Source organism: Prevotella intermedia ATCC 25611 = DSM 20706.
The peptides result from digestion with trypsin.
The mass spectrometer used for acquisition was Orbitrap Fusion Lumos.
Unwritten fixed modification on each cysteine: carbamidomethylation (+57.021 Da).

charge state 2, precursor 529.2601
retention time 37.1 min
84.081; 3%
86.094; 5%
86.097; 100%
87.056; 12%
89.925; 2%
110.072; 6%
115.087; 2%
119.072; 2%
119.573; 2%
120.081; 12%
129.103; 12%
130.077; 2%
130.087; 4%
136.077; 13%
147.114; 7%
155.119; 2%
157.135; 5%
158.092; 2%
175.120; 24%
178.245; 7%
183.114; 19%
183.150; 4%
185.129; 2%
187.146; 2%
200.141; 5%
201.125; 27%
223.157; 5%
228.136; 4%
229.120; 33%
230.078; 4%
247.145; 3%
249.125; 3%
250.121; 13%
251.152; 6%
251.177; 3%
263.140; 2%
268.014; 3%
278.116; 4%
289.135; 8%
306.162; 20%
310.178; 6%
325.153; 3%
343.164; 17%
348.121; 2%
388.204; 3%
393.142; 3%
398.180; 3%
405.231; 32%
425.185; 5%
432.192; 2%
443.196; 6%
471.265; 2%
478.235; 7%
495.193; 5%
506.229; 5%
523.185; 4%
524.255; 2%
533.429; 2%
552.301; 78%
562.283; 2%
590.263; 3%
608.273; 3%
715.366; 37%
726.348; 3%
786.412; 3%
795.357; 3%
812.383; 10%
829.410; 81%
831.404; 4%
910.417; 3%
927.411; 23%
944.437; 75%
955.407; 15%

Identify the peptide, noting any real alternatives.
LDNYFVMR
Estimated probability: 99%

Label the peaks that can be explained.
| m/z | ion |
|---|---|
| 86.10 | imm(L/I) |
| 829.41 | y6 |
| 552.30 | y4 |
| 944.44 | y7 |
| 715.37 | y5 |
| 229.12 | b2 |
| 405.23 | y3 |
| 201.13 | a2 |
| 175.12 | y1 |
| 927.41 | y7-NH3 |
| 306.16 | y2 |
| 343.16 | b3 |
| 136.08 | imm(Y) |
| 250.12 | internal NY-CO |
| 120.08 | imm(F) |
| 87.06 | imm(N) |
| 812.38 | y6-NH3 |
| 289.14 | y2-NH3 |
| 478.24 | a4 |
| 425.19 | internal NYF |
| 506.23 | b4 |
| 278.12 | internal NY |
| 230.08 | internal DN |
| 393.14 | internal DNY |
| 247.15 | internal FV |
| 325.15 | b3-H2O |
| 388.20 | y3-NH3 |
| 524.26 | internal NYFV |
| 158.09 | y1-NH3 |